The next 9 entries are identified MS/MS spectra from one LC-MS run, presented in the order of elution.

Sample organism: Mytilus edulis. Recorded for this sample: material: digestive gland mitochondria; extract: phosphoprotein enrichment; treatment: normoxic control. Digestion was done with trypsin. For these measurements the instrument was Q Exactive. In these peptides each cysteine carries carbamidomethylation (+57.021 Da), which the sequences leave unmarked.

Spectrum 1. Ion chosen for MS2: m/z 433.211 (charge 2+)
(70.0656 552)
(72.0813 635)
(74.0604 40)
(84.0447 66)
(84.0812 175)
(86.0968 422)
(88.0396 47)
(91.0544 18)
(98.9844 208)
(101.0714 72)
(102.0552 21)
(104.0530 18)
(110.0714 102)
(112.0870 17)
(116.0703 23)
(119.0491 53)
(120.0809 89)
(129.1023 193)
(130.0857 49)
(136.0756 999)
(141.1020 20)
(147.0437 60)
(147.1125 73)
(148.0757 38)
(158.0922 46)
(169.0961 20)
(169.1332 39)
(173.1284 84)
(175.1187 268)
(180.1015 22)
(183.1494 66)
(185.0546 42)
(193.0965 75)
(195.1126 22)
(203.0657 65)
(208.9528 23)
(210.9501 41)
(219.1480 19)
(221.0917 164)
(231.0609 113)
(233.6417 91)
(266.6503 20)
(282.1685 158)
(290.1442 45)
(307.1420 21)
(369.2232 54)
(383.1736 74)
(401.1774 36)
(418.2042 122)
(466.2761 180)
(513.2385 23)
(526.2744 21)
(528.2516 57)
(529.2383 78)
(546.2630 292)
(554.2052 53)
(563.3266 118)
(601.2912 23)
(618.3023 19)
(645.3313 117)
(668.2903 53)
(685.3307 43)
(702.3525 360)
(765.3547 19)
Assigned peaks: 175.1187 = y1 +R; 290.1442 = y2 +D; 418.2042 = y3 +Q; 546.2630 = y4 +Q; 645.3313 = y5 +V; 702.3525 = y6 +G; 221.0917 = b2 +YG; 158.0922 = y1-NH3; 401.1774 = y3-NH3; 528.2516 = y4-H2O; 529.2383 = y4-NH3; 685.3307 = y6-NH3; 193.0965 = a2; 72.0813 = imm. V; 84.0447 = imm. Q-NH3; 88.0396 = imm. D; 101.0714 = imm. Q; 112.0870 = imm. R-NH3; 136.0756 = imm. Y
Assignment: YGVQQDR [0.99]
Modified residues: none | Bond coverage: 6 of 6 | Measured neutral mass: 864.407 Da | Order taken from the database: none

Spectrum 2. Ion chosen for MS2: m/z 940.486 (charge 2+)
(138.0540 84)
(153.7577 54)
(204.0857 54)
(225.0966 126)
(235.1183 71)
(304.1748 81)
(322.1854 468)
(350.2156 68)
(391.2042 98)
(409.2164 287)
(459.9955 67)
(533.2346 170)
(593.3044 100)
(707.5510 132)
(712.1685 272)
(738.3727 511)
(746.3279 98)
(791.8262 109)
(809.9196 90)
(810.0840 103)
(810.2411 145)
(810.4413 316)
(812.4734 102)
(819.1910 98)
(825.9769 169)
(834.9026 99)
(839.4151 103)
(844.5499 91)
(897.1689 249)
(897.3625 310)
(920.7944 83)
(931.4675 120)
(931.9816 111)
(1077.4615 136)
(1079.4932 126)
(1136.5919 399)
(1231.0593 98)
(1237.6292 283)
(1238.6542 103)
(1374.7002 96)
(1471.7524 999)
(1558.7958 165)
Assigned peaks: 738.3727 = y6; 1136.5919 = y10; 1237.6292 = y11 +T; 1374.7002 = y12 +H; 1471.7524 = y13 +P; 1558.7958 = y14 +S; 322.1854 = b3 +AIH; 409.2164 = b4 +S; 839.4151 = y15-H2O^2; 304.1748 = b3-H2O; 391.2042 = b4-H2O; 931.4675 = parent-H2O^2; 931.9816 = parent-NH3^2; 225.0966 = internal-HS; 235.1183 = internal-PH
Assignment: AIHSPHTGIIDYAEVTR [0.90]
Modified residues: none | Bond coverage: 6 of 16 | Measured neutral mass: 1878.957 Da | Order taken from the database: A1-H3, G8-D11, Y12-R17

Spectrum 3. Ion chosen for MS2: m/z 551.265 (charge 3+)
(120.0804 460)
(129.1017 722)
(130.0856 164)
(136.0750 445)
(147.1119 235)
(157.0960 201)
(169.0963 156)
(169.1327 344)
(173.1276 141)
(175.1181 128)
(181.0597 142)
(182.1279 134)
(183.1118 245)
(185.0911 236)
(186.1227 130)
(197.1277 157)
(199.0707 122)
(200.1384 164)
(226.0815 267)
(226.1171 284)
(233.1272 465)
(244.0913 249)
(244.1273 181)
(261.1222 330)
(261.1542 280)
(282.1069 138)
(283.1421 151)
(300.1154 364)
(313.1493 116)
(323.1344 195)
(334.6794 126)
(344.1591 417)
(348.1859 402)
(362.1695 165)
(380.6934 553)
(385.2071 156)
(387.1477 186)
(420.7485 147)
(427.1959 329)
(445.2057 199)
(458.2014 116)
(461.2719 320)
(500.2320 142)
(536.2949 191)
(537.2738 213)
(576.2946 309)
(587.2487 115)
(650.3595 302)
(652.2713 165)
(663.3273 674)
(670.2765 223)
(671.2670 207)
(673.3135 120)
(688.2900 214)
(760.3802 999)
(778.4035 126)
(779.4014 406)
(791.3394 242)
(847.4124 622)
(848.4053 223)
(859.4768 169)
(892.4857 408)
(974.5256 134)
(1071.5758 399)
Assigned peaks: 147.1119 = y1 +K; 261.1542 = y2 +N; 348.1859 = y3 +S; 461.2719 = y4 +I; 576.2946 = y5 +D; 663.3273 = y6 +S; 760.3802 = y7 +P; 380.6934 = y7^2; 847.4124 = y8 +S; 244.0913 = b2 +EN; 129.1017 = y1-H2O; 130.0856 = y1-NH3; 244.1273 = y2-NH3; 226.0815 = b2-H2O; 323.1344 = b3-H2O; 587.2487 = b5-H2O; 688.2900 = b6-H2O; 313.1493 = a3; 282.1069 = internal-PSD-H2O; 300.1154 = internal-PSD; 344.1591 = internal-PYT-H2O; 362.1695 = internal-PYT; 385.2071 = internal-TVSP; 387.1477 = internal-SPSD; 500.2320 = internal-PSDIS; 136.0750 = imm. Y
Assignment: ENPYTTVSPSDISNK [0.99]
Modified residues: none | Bond coverage: 9 of 14 | Measured neutral mass: 1650.773 Da | Order taken from the database: E1-N2, P3-V7

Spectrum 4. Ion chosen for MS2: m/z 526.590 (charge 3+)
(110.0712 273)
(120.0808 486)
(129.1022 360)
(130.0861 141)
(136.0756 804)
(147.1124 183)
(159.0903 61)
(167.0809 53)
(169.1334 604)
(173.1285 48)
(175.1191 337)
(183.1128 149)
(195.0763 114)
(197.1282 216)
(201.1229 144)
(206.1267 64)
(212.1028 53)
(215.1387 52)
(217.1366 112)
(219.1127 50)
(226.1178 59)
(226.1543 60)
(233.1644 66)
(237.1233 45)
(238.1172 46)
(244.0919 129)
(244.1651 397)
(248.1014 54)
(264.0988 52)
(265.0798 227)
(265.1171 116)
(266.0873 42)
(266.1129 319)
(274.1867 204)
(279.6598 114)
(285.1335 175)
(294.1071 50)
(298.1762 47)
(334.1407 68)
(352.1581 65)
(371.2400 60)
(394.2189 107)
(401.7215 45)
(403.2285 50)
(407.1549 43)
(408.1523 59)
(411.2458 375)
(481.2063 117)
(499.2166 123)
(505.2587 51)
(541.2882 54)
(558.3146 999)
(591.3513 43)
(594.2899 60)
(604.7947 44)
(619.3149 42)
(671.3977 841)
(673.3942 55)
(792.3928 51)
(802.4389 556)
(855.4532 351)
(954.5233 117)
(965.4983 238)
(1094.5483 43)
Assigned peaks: 175.1191 = y1 +R; 274.1867 = y2 +V; 411.2458 = y3 +H; 206.1267 = y3^2; 558.3146 = y4 +F; 279.6598 = y4^2; 671.3977 = y5 +I; 802.4389 = y6 +M; 401.7215 = y6^2; 965.4983 = y7 +Y; 1094.5483 = y8 +E; 604.7947 = y9^2 +N; 212.1028 = b2 +NP; 394.2189 = y3-NH3; 541.2882 = y4-NH3; 195.0763 = b2-NH3; 352.1581 = b4-H2O; 244.0919 = internal-NE; 285.1335 = internal-FH; 407.1549 = internal-NEY; 499.2166 = internal-PSANE; 110.0712 = imm. H; 120.0808 = imm. F; 136.0756 = imm. Y
Assignment: NPSANEYMIFHVR [0.99]
Modified residues: none | Bond coverage: 10 of 12 | Measured neutral mass: 1576.748 Da | Order taken from the database: N1-P2, S3-A4

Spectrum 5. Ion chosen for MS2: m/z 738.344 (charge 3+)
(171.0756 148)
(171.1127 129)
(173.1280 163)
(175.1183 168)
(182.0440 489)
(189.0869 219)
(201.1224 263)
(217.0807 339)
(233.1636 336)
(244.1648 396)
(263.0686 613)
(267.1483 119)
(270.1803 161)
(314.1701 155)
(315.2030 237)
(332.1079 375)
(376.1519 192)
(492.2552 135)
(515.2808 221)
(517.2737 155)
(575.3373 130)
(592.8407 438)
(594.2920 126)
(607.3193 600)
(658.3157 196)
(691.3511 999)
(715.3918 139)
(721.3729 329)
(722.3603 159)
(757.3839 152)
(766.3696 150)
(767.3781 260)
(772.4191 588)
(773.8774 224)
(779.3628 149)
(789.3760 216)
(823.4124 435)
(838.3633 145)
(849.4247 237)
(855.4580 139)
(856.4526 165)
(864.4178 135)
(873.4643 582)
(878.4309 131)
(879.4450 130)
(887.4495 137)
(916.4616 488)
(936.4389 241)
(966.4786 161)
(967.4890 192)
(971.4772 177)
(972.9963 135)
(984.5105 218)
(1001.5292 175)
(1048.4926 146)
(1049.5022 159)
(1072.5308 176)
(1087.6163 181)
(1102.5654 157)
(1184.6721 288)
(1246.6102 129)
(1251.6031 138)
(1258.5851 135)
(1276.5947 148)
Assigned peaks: 244.1648 = y2 +PK; 315.2030 = y3 +A; 515.2808 = y5 +AE; 715.3918 = y7 +TV; 772.4191 = y8 +G; 873.4643 = y9 +T; 1001.5292 = y10 +Q; 1102.5654 = y11 +T; 1246.6102 = y13 +GS; 1049.5022 = y20^2; 263.0686 = b2 +DM(+15.99); 376.1519 = b3 +L; 838.3633 = b7; 855.4580 = y9-H2O; 492.2552 = y10-H2O^2
Assignment: DM(+15.99)LSEFVEGSTQTGTVAEAPK [0.99]
Modified residues: oxidation on M2 | Bond coverage: 13 of 20 | Measured neutral mass: 2212.010 Da | Order taken from the database: S4-V7, G9-S10, T15-V16, A17-E18, P20-K21

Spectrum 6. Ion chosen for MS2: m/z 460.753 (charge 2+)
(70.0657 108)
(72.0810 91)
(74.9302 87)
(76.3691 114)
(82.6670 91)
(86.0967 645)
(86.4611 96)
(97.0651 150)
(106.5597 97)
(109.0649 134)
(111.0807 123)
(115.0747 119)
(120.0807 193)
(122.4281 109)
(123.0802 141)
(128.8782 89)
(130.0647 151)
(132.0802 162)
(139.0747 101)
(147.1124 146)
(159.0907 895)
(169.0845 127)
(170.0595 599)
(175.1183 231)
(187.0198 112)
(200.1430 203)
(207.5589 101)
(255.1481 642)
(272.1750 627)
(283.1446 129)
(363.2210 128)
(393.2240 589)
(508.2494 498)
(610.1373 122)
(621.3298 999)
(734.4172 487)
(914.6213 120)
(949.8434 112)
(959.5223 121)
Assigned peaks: 175.1183 = y1 +R; 393.2240 = y3 +AF; 508.2494 = y4 +D; 621.3298 = y5 +I; 734.4172 = y6 +L; 272.1750 = a2; 86.0967 = imm. L/I; 120.0807 = imm. F; 159.0907 = imm. W
Assignment: WLIDAFR [0.99]
Modified residues: none | Bond coverage: 5 of 6 | Measured neutral mass: 919.491 Da | Order taken from the database: A5-F6

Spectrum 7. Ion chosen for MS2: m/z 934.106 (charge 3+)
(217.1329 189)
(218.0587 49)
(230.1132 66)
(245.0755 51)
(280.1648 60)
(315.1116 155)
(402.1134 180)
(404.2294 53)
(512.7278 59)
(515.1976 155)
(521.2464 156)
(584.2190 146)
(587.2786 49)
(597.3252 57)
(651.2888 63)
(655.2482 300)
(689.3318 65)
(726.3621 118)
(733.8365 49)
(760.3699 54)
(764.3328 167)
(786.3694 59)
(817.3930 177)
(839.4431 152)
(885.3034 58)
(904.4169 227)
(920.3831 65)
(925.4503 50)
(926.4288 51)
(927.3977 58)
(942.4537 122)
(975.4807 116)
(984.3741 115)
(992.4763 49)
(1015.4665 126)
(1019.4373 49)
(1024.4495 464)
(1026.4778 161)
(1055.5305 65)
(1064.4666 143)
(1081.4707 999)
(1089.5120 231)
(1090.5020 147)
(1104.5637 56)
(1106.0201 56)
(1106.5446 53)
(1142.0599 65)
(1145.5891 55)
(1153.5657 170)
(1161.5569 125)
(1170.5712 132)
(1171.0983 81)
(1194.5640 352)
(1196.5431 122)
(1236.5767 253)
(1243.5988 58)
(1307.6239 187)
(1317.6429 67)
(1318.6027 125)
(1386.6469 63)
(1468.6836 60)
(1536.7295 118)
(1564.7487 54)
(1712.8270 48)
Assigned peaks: 404.2294 = y3 +WAK; 689.3318 = y6 +GNN; 760.3699 = y7 +A; 817.3930 = y8 +G; 904.4169 = y9 +S; 1236.5767 = y12 +FGQ; 1106.0201 = y20^2; 1243.5988 = y23^2 +FGA; 218.0587 = b2 +CG; 315.1116 = b3 +P; 992.4763 = b9; 1089.5120 = b10 +P; 1318.6027 = b12 +DN; 1564.7487 = b14 +FV; 1015.4665 = y10-NH3; 1317.6429 = y13-H2O; 1161.5569 = y22-NH3^2; 651.2888 = b12-NH3^2; 1536.7295 = a14
Assignment: CGPFGAVFRPDNFVFGQSGAGNNWAK [0.90]
Modified residues: only the fixed ones | Bond coverage: 12 of 25 | Measured neutral mass: 2799.296 Da | Order taken from the database: C1-G2, F4-A6, V7-R9, D11-N12, F13-V14, F15-Q17, G21-N23, W24-K26

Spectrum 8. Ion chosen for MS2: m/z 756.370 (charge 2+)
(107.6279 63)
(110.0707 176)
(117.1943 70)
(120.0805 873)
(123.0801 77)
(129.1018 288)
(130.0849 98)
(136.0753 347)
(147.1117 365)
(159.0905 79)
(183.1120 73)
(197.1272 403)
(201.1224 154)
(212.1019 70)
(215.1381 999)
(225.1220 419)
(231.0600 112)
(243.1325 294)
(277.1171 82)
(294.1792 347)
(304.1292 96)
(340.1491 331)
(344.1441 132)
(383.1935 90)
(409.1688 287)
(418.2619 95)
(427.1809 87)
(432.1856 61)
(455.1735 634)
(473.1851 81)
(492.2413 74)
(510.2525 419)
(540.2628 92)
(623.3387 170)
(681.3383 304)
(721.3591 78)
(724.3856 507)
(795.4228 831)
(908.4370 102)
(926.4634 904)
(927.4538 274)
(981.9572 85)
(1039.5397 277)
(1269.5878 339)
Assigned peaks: 147.1117 = y1 +K; 294.1792 = y2 +F; 510.2525 = y4 +SE; 623.3387 = y5 +L; 724.3856 = y6 +T; 795.4228 = y7 +A; 926.4634 = y8 +M; 1039.5397 = y9 +L; 1269.5878 = y11 +DD; 243.1325 = b2 +EL; 473.1851 = b4 +DD; 129.1018 = y1-H2O; 130.0849 = y1-NH3; 492.2413 = y4-H2O; 908.4370 = y8-H2O; 225.1220 = b2-H2O; 340.1491 = b3-H2O; 455.1735 = b4-H2O; 215.1381 = a2; 183.1120 = internal-LS-H2O; 201.1224 = internal-LS; 231.0600 = internal-DD; 277.1171 = internal-EF; 304.1292 = internal-MAT; 344.1441 = internal-LDD; 120.0805 = imm. F
Assignment: ELDDLMATLSEFK [0.99]
Modified residues: none | Bond coverage: 9 of 12 | Measured neutral mass: 1510.725 Da | Order taken from the database: E1-L2, S10-E11

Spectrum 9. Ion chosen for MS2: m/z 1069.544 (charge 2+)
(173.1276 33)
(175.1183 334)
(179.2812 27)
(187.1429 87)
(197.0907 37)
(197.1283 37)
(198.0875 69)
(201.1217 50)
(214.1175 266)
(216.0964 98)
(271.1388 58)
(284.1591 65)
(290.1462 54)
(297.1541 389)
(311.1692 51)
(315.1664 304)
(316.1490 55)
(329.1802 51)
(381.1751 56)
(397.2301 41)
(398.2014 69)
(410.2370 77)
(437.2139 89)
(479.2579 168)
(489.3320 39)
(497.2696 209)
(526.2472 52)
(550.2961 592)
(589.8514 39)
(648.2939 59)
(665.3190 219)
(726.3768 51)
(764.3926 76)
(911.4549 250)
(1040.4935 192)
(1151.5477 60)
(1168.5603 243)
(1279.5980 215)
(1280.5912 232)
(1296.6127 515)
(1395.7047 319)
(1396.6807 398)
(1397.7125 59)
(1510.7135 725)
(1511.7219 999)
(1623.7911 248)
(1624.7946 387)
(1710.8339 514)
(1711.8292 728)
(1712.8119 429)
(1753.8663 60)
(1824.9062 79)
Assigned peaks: 175.1183 = y1 +R; 290.1462 = y2 +D; 437.2139 = y3 +F; 550.2961 = y4 +L; 665.3190 = y5 +D; 764.3926 = y6 +V; 911.4549 = y7 +F; 1040.4935 = y8 +E; 1168.5603 = y9 +Q; 1296.6127 = y10 +Q; 1395.7047 = y11 +V; 1510.7135 = y12 +D; 1623.7911 = y13 +I; 1710.8339 = y14 +S; 214.1175 = b2 +VN; 315.1664 = b3 +T; 648.2939 = y5-NH3; 1151.5477 = y9-NH3; 1279.5980 = y10-NH3; 197.0907 = b2-NH3; 297.1541 = b3-H2O; 410.2370 = b4-H2O; 497.2696 = b5-H2O; 726.3768 = b7-NH3; 173.1276 = internal-LS-CO; 198.0875 = internal-NT-H2O; 201.1217 = internal-LS; 216.0964 = internal-NT; 311.1692 = internal-NTL-H2O; 316.1490 = internal-SID; 329.1802 = internal-NTL; 1280.5912 = y10-NH3 M+1; 1511.7219 = y12 M+1; 1624.7946 = y13 M+1; 1711.8292 = y14 M+1
Assignment: VNTLSIDVQQEFVDLFDR [0.99]
Modified residues: none | Bond coverage: 16 of 17 | Measured neutral mass: 2137.073 Da | Order taken from the database: V1-N2